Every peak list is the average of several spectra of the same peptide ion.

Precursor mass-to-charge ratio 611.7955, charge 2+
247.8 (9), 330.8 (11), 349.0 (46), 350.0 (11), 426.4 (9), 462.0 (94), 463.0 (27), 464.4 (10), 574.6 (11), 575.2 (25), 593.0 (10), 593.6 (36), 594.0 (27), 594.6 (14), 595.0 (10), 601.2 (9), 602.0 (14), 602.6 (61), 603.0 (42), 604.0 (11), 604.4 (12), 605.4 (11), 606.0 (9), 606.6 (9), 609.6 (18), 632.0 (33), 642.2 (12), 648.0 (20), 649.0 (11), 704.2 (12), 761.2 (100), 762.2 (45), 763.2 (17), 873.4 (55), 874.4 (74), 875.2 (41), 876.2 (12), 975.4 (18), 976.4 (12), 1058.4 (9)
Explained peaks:
247.8 y2 +TK
349.0 y3 +T
462.0 y4 +L
575.2 y5 +I
704.2 y6 +E
648.0 b5
761.2 b6 +I
874.4 b7 +L
975.4 b8 +T
1058.4 b9-H2O
602.6 p-H2O++
463.0 y4 M+1
649.0 b5 M+1
762.2 b6 M+1
976.4 b8 M+1
Best hit: E(pyro)EYDEILTTK
How sure: 98%
Modifications: cyclisation to pyroglutamate on E1
Formula: C54H83N11O21
Calculated monoisotopic mass: 1221.5765 Da

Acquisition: Species of origin: Danio rerio. For these spectra the fragmentation method was CID. MS2 resolution: low (0.5 m/z tolerance).